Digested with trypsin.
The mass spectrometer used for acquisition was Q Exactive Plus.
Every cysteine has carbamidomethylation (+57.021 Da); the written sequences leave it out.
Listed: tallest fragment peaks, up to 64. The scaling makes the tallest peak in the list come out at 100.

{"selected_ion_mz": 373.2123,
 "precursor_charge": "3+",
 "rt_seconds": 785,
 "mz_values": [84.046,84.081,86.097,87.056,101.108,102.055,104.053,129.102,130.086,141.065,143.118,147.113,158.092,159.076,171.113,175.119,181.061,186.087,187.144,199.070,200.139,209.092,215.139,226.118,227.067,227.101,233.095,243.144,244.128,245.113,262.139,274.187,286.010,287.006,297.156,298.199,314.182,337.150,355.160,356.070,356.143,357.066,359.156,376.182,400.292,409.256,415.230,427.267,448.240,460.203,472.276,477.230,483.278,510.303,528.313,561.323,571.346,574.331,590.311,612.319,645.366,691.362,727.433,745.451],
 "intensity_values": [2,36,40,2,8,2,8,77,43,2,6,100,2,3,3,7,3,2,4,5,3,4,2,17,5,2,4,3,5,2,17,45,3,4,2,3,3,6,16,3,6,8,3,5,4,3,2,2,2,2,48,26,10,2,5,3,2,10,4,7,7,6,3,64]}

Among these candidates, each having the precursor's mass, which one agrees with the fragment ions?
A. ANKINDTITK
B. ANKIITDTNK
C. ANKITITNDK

ANKITITNDK, option C. Per candidate, the matched b and y ions number 5 for A, 6 for B and 10 for C.

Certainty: 0.99
Ions assigned: 84.081 [immonium K-NH3]; 86.097 [immonium L/I]; 87.056 [immonium N]; 101.108 [immonium K]; 129.102 [y1-H2O]; 130.086 [y1-NH3]; 147.113 [y1]; 158.092 [a2]; 186.087 [b2]; 244.128 [y2-H2O]; 245.113 [y2-NH3]; 262.139 [y2]; 297.156 [b3-NH3]; 314.182 [b3]; 359.156 [y3-NH3]; 376.182 [y3]; 409.256 [b4-H2O]; 427.267 [b4]; 460.203 [y4-NH3]; 477.230 [y4]; 510.303 [b5-H2O]; 528.313 [b5]; 590.311 [y5]; 691.362 [y6]